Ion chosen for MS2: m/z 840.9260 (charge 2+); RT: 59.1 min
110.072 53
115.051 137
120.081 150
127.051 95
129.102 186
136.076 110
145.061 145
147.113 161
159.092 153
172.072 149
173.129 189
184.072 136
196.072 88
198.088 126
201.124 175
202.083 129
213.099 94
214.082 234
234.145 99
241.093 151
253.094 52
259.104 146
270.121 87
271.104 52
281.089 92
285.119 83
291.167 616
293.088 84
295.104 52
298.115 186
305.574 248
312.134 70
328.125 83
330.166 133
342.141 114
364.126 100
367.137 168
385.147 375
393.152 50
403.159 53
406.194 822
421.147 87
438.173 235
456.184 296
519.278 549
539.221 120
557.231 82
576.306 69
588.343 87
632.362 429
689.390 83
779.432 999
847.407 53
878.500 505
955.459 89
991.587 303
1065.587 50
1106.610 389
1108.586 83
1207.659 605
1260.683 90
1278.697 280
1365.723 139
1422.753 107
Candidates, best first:
* GGGSGSATDLVFLIDGSK 99%
Modified residues: none
Formula: C72H117N19O27
Explained intensity: 71%
Bonds covered: 16 of 17
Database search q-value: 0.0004
Measured neutral mass: 1679.837 Da
Assigned peaks:
147.113 y(1)
234.145 y(2)
291.167 y(3)
406.194 y(4)
519.278 y(5)
632.362 y(6)
779.432 y(7)
878.500 y(8)
991.587 y(9)
1106.610 y(10)
1207.659 y(11)
1278.697 y(12)
1365.723 y(13)
1422.753 y(14)
115.051 b(2)
172.072 b(3)
259.104 b(4)
403.159 b(6)
129.102 y(1)-H2O
1260.683 y(12)-H2O
241.093 b(4)-H2O
298.115 b(5)-H2O
385.147 b(6)-H2O
456.184 b(7)-H2O
557.231 b(8)-H2O
127.051 internal GS-H2O
145.061 internal GS
184.072 internal GGS-H2O
202.083 internal GGS
330.166 internal TDL
120.081 F immonium

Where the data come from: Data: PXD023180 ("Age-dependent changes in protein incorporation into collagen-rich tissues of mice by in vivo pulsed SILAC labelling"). Organism: Mus musculus. The peptides come from proteins digested with trypsin. MS2 fragmentation method: HCD.